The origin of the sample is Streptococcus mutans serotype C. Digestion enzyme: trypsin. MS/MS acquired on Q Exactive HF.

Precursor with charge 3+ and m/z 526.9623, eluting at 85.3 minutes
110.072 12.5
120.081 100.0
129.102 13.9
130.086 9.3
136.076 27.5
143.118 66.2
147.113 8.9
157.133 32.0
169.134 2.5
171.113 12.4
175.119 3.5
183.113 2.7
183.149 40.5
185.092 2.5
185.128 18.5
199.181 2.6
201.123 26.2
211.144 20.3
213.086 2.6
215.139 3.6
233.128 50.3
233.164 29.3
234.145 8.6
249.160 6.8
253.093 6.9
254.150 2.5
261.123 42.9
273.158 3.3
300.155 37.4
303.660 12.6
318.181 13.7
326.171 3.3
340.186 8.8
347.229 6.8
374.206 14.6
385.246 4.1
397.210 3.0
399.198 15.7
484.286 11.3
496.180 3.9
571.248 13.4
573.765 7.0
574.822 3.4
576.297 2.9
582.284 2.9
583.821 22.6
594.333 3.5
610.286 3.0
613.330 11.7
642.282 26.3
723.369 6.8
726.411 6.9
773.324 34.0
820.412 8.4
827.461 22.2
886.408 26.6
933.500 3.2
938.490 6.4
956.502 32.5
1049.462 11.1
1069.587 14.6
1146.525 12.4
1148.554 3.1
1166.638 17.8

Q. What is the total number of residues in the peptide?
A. Peptide length = 14 residues.

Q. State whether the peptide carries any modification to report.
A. No, none to report.

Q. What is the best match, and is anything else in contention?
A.
#1 LADIPLETLEHLSK (0.99)

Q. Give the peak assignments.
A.
  147.113 y1
  234.145 y2
  347.229 y3
  484.286 y4
  613.330 y5
  726.411 y6
  827.461 y7
  956.502 y8
  1069.587 y9
  1166.638 y10
  583.821 y10^2
  185.128 b2
  300.155 b3
  129.102 y1-H2O
  130.086 y1-NH3
  938.490 y8-H2O
  574.822 y10-H2O^2
  157.133 a2
  326.171 int(DIP)
  340.186 int(PLE)
  397.210 int(ADIP)
  110.072 Imm-H
Probably co-isolated: GLFIPYIMAGDHDK (3+, m/z 526.27): b2 171.113, b3 318.181, y3 399.198, y5 571.248, y6 642.282, y7 773.324, y8 886.408, y10 1146.525